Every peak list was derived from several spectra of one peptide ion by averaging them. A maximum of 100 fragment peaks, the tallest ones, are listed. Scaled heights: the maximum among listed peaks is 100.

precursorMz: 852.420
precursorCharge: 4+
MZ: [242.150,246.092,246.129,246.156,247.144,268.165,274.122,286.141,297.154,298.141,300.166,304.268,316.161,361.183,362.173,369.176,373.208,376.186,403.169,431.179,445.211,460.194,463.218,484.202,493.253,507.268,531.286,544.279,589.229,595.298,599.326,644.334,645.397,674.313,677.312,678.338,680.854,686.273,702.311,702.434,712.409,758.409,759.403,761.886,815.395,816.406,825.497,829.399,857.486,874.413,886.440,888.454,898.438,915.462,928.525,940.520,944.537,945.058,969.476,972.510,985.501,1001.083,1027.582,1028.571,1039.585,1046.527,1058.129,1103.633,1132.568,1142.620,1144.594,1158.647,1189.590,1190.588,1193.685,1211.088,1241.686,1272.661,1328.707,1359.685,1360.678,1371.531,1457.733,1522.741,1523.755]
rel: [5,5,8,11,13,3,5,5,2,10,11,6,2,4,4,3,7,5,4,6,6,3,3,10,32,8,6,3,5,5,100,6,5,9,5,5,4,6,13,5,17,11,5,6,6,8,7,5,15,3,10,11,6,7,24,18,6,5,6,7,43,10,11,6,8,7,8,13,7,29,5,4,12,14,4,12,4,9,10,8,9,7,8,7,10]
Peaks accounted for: 507.27 = y5, 644.33 = y6 +H, 888.45 = y8 +PF, 985.50 = y9 +P, 493.25 = y9^2, 1132.57 = y10 +F, 1189.59 = y11 +G, 595.30 = y11^2, 1359.69 = y13 +GL, 1522.74 = y14 +Y, 761.89 = y14^2, 274.12 = b2 +C[Carbamidomethyl]L, 403.17 = b3 +E, 589.23 = b5 +EG, 702.31 = b6 +I, 815.40 = b7 +I, 886.44 = b8 +A, 969.48 = b9-H2O, 246.13 = a2, 674.31 = a6, 298.14 = int. PAE, 369.18 = int. PAEA, 484.20 = int. PAEAD, 1190.59 = y11 13C, 1360.68 = y13 13C, 1523.76 = y14 13C
Proposed peptide: C[Carbamidomethyl]LEEGIIATPAEADMALVYGLGFPPFHGGAFR (prob. 0.90)
Modifications: carbamidomethylation on C1
Chemical formula: C156H232N38O44S2
Explained intensity: 33%
Cleavages seen: 14 of 31
Protein: Fatty acid oxidation complex subunit alpha (fadB, P21177)
Position in protein: 642-673
Taxon: Escherichia coli

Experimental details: The sample is from Escherichia coli. Fragmentation by HCD.